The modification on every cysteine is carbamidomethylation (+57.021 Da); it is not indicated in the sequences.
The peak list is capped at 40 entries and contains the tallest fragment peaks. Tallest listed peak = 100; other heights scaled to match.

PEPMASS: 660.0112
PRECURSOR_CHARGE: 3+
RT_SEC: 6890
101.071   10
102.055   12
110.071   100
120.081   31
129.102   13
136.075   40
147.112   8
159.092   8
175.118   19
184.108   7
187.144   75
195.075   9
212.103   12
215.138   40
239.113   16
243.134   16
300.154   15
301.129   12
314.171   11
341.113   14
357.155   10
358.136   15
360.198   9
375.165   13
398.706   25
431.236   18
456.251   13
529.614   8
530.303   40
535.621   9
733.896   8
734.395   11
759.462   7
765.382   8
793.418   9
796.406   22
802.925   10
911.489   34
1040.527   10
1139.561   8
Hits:
1) NPYHTLLTELHEVAANR | 99%
Modified residues: none; Calculated monoisotopic mass: 1977.0068 Da; Mass error: +2.5 ppm; Bond coverage: 8 of 16; Stretches of unproven order: N1-P2, T5-L10, H11-E12, A15-N16
What each peak is: imm(H) = 110.071, int. TL-CO = 187.144, imm(Y) = 136.075, int. TL = 215.138, y(5) = 530.303, y(7)^2 = 398.706, y(7) = 796.406, y(1) = 175.118, y(4) = 431.236, int. HT = 239.113, int. EL = 243.134, b(3)-NH3 = 358.136, int. EVA = 300.154, b(3) = 375.165, int. YH = 301.129, b(2) = 212.103, imm(E) = 102.055, y(13)^2 isotope = 734.395, b(3)-H2O = 357.155, y(14)-H2O^2 = 793.418, y(3) = 360.198, b(2)-NH3 = 195.075, y(13)^2 = 733.896, b(13)-H2O^2 = 765.382, a(2) = 184.108

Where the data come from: Enzymatic digestion was performed using trypsin. For these measurements the instrument was Q Exactive and fragmentation was done by HCD.